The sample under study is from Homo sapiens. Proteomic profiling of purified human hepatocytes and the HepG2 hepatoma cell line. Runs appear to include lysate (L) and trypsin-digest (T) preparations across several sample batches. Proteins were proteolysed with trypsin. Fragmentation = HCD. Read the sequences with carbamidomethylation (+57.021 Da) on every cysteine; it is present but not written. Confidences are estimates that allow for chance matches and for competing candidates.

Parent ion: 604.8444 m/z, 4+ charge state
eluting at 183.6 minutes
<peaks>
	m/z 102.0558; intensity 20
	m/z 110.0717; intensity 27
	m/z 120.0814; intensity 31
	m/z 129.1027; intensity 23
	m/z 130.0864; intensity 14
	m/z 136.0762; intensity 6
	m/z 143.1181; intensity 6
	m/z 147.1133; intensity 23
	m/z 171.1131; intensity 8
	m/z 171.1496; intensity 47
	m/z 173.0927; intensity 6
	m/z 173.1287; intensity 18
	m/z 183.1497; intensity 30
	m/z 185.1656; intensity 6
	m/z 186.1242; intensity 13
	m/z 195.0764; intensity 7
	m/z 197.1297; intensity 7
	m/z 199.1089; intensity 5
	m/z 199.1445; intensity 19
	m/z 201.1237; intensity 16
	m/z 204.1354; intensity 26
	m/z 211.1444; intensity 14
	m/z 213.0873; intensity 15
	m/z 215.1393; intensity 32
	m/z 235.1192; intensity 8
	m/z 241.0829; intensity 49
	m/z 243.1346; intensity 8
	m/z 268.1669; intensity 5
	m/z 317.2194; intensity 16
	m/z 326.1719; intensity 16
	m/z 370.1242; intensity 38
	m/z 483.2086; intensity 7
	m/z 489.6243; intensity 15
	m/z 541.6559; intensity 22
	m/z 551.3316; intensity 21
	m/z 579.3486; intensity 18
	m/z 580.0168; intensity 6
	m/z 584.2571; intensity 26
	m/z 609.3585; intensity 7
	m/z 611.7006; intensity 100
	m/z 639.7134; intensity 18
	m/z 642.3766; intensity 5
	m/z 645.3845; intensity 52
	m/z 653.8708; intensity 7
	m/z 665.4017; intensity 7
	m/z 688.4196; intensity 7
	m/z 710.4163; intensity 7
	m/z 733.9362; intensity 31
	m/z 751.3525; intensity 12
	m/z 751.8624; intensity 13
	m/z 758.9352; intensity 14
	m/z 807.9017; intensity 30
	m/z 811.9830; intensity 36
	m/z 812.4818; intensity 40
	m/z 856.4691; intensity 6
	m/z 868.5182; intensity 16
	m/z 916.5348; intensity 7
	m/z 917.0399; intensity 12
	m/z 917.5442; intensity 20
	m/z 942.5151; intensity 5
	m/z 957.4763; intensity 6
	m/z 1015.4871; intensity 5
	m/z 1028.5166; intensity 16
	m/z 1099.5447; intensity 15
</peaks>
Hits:
- [-17.0265]-QEELTPLGVHLARLPVEPHIGK (prob. 99%)
Modified residues: cyclisation to pyroglutamate on the N-terminus
Error: +8.7 ppm
Share of listed intensity explained: 71%
Backbone bonds with an ion: 12 of 21
From protein: ATP-dependent DNA/RNA helicase DHX36 (DHX36, Q9H2U1)
Location: 683-704
Species: Homo sapiens
Precursor neutral mass: 2415.348 Da
Identified fragments:
ion	m/z
y1	147.1133
y2	204.1354
y3	317.2194
y5	551.3316
y12²⁺	665.4017
y13²⁺	733.9362
y13³⁺	489.6243
y15²⁺	811.9830
y15³⁺	541.6559
y16²⁺	868.5182
y16³⁺	579.3486
y17²⁺	917.0399
y17³⁺	611.7006
y18³⁺	645.3845
b2	241.0829
b3	370.1242
b4	483.2086
b5	584.2571
y1-H2O	129.1027
y1-NH3	130.0864
y2-H2O	186.1242
a2	213.0873
int LG-CO	143.1181
int LG	171.1131
int PL-CO	183.1497
int PV	197.1297
int TP	199.1089
int PL	211.1444
int LT	215.1393
int PH	235.1192
int EL	243.1346
int PLG	268.1669
int PVE	326.1719
imm E	102.0558
imm H	110.0717
y15²⁺ M+1	812.4818
y17²⁺ M+1	917.5442